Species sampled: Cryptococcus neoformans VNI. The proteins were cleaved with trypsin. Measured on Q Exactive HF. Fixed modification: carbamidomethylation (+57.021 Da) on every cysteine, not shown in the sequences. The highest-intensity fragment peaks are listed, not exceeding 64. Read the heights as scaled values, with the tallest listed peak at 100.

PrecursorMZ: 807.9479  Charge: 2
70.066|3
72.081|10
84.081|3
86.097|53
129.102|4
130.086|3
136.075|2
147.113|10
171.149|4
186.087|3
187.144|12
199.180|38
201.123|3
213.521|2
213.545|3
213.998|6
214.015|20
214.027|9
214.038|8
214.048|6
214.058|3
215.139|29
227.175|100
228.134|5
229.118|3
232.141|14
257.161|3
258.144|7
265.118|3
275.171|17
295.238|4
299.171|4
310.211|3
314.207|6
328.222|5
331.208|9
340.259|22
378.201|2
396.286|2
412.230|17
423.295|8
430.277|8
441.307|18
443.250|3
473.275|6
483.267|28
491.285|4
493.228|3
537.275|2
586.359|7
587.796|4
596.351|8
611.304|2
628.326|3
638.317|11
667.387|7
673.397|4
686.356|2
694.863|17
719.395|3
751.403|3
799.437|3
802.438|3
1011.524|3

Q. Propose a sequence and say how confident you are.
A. {"LLITYDTQAIAHQK": "firm, 99%"}

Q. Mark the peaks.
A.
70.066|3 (none)
72.081|10 (none)
84.081|3 (imm. K-NH3)
86.097|53 (imm. L/I)
129.102|4 (y1-H2O)
130.086|3 (y1-NH3)
136.075|2 (imm. Y)
147.113|10 (y1)
171.149|4 (none)
186.087|3 (none)
187.144|12 (int IT-CO)
199.180|38 (a2)
201.123|3 (none)
213.521|2 (none)
213.545|3 (none)
213.998|6 (none)
214.015|20 (none)
214.027|9 (none)
214.038|8 (none)
214.048|6 (none)
214.058|3 (none)
215.139|29 (int IT)
227.175|100 (b2)
228.134|5 (none)
229.118|3 (none)
232.141|14 (none)
257.161|3 (y2-H2O)
258.144|7 (y2-NH3)
265.118|3 (int TY)
275.171|17 (y2)
295.238|4 (none)
299.171|4 (none)
310.211|3 (int LIT-H2O)
314.207|6 (none)
328.222|5 (int LIT)
331.208|9 (none)
340.259|22 (b3)
378.201|2 (int ITY)
396.286|2 (none)
412.230|17 (y3)
423.295|8 (b4-H2O)
430.277|8 (none)
441.307|18 (b4)
443.250|3 (none)
473.275|6 (none)
483.267|28 (y4)
491.285|4 (int LITY)
493.228|3 (int ITYD)
537.275|2 (none)
586.359|7 (b5-H2O)
587.796|4 (y10++)
596.351|8 (y5)
611.304|2 (none)
628.326|3 (none)
638.317|11 (y11++)
667.387|7 (y6)
673.397|4 (none)
686.356|2 (none)
694.863|17 (y12++)
719.395|3 (b6)
751.403|3 (y13++)
799.437|3 (precursor-NH3++)
802.438|3 (b7-H2O)
1011.524|3 (y9)

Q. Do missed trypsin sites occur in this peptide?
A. It has none.

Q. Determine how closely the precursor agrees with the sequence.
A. Theoretical m/z 807.9461; mass error +2.2 ppm.

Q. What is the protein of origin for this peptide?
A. chitinase (CNAG_03412, J9VT91), residues 377 to 390.

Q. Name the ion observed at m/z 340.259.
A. That peak, m/z 340.259, is b3: the first 3 residues (LLI), charge 1+.